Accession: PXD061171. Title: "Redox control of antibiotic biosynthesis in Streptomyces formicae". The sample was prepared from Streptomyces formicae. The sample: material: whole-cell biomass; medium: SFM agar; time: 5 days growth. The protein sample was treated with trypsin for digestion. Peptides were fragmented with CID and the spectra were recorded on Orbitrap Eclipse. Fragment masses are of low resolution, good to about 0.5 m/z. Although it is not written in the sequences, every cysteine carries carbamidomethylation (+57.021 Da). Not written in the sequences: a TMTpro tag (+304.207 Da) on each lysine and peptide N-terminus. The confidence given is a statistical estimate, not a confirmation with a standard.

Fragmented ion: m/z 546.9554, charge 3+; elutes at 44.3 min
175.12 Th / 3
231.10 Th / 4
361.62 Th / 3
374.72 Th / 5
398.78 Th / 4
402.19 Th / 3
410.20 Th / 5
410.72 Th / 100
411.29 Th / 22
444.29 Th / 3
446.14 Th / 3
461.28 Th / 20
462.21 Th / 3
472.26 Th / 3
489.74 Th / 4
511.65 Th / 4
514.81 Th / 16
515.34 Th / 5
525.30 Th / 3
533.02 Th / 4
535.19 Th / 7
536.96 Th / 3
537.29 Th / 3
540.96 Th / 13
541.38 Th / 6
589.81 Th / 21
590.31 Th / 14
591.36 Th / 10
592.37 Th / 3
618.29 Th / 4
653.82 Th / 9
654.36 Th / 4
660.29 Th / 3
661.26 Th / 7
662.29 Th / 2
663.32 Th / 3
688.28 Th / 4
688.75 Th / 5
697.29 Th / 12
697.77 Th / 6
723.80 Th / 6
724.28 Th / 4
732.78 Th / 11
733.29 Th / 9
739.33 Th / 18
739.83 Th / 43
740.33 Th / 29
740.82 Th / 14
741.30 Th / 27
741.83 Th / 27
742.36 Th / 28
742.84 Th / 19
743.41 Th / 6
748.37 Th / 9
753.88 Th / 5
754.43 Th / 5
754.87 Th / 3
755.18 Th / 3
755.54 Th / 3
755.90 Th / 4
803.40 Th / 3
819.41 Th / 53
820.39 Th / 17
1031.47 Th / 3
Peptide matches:
1. RFPDASAEGASAR: 0.99
Mods: only the fixed ones | Chemical formula: C63[13C]7H112N20[15N]2O23 | Precursor error: -0.2 ppm | Matched intensity: 28% | Protein's organism: Streptomyces formicae | Precursor neutral mass: 1637.844 Da
Matched peaks: y1 = 175.12, y7 = 661.26, y8 = 748.37, y8(2+) = 374.72, y9 = 819.41, y9(2+) = 410.20, y11 = 1031.47, b6(2+) = 489.74, b7(2+) = 525.30, b9(2+) = 618.29, b10(2+) = 653.82, b11(2+) = 697.29, b12(2+) = 732.78, b4-NH3 = 803.40, y5 or b1 = 461.28, y12(2+) or b8(2+) = 589.81, y6 or b2-H2O = 590.31, precursor-H2O(3+) = 540.96, y7 M+1 = 662.29